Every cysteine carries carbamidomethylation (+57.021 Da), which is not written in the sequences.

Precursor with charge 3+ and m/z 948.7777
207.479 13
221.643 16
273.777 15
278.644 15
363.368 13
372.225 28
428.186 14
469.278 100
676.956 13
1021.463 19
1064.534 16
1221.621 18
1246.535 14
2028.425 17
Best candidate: RAEGQYMNATSANETGVHCANLPPQK
Chance of being right: 60%
Fragment matches: 372.23 is y3; 469.28 is y4; 1021.46 is b9; 1064.53 is y9

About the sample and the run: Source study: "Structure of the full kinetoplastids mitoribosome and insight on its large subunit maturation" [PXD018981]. The study's record names Leishmania tarentolae and Trypanosoma cruzi cruzi. Protein digestion was performed with trypsin. Fragmentation: HCD; instrument: Q Exactive.